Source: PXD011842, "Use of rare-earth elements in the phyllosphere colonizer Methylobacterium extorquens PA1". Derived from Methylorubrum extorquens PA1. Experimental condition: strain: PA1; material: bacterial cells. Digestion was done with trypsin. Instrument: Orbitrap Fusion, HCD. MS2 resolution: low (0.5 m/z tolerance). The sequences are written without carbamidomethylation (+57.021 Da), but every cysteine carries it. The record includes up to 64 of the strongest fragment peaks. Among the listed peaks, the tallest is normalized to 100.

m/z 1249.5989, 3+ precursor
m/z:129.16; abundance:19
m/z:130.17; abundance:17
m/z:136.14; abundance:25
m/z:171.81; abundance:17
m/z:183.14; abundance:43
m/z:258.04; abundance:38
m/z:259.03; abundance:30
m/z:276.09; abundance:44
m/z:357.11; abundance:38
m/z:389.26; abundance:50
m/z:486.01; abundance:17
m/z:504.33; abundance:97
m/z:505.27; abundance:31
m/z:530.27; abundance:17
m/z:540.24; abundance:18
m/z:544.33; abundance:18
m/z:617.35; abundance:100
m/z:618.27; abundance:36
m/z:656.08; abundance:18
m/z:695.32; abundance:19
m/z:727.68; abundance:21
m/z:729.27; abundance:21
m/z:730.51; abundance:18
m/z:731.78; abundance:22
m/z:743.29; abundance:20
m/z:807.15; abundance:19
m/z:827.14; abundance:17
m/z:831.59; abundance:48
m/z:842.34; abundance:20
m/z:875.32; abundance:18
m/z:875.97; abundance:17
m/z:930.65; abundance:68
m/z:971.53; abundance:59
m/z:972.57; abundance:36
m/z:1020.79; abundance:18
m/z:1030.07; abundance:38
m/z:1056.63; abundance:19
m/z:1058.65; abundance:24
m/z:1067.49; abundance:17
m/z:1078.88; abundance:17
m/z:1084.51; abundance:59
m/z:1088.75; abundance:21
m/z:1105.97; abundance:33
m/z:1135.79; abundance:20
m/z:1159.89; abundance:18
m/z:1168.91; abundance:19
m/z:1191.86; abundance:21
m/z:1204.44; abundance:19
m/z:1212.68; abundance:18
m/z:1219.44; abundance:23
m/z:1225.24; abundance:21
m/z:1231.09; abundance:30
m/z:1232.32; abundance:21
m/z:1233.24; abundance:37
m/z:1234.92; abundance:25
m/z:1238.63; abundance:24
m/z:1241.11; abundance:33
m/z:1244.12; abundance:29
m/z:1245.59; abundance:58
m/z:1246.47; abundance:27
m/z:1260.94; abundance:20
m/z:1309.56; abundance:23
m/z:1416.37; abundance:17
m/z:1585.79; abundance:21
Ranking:
  SGPDPEQFILDQSGNPLYVANEDDSQVTILDIEK | 90%
Modifications: none
Elemental formula: C163H252N40O61
Theoretical neutral mass: 3745.7847 Da
Intensity explained: 45%
Cleavages seen: 12 of 33
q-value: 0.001
Measured neutral mass: 3745.775 Da
Residues the ladder does not order: S1-D4, P5-I9, D11-N15, P16-D23, D24-S25, T28-I29, E33-K34
Interpreted peaks:
276.09 y2
389.26 y3
504.33 y4
617.35 y5
831.59 y7
930.65 y8
1058.65 y9
357.11 b4
971.53 b9
1084.51 b10
1585.79 b15
1244.12 b23^2
129.16 y1-H2O
1067.49 b10-NH3
1309.56 b12-H2O
1020.79 b19-H2O^2
136.14 immonium Y
505.27 y4 iso1
618.27 y5 iso1
972.57 b9 iso1